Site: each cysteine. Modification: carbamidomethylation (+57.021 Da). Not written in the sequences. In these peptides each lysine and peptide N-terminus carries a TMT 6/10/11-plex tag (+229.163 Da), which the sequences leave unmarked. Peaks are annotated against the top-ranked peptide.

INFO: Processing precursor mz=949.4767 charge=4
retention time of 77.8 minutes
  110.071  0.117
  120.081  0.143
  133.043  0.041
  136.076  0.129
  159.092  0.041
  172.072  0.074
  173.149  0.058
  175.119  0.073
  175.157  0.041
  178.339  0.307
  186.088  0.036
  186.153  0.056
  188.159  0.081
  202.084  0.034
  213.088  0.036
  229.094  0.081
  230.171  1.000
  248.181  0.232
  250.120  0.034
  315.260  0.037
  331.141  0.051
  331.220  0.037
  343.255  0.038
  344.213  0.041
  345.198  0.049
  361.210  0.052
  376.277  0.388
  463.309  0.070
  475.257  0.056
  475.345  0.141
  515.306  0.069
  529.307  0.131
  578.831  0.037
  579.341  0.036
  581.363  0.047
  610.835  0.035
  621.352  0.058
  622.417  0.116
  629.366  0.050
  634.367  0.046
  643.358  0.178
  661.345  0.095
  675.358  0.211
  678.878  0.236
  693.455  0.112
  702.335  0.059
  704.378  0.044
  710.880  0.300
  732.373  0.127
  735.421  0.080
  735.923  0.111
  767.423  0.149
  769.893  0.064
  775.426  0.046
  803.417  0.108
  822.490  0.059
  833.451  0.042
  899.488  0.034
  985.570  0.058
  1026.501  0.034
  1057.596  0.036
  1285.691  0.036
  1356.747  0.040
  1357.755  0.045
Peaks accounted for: 376.277 (y1 +K), 475.345 (y2 +V), 622.417 (y3 +F), 693.455 (y4 +A), 822.490 (y5 +E), 985.570 (y6 +Y), 610.835 (b6^2), 675.358 (b7^2 +E), 710.880 (b8^2 +A), 767.423 (b9^2 +L), 1057.596 (b5-CH4SO), 1356.747 (b8-CH4SO), 120.081 (F immonium), 133.043 (C(cam) immonium), 136.076 (Y immonium), 230.171 (tag ion), 1357.755 (b8-CH4SO+i)
Proposed peptide: M(+15.99)KEEEVEALMAGQEDSNGCINYEAFVK, high
Mods: oxidation on M1
Elemental formula: C154[13C]12H263N36[15N]3O55S3
Calculated mass: 3793.8457 Da
Error: +8.4 ppm
Bonds covered: 10 of 26
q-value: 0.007
Protein match: Myosin light chain 1/3, skeletal muscle isoform (MYL1, P05976)
Organism: Homo sapiens
Neutral mass: 3793.878 Da
Residues the ladder does not order: M1-V6, M10-N21

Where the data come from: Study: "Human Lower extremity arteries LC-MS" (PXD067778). Origin (species): Homo sapiens. The study screens proteins in lower extremity arteries from patients with type 2 diabetes and from non-diabetic controls to find therapeutic targets for diabetic vascular complications. Three diabetic and three control artery samples, obtained at amputation, were labelled with a 6-plex TMT and measured together in repeated injections. The sample: material: lower extremity artery. Digest: trypsin. Fragment spectra were generated by HCD and measured on TripleTOF 5600.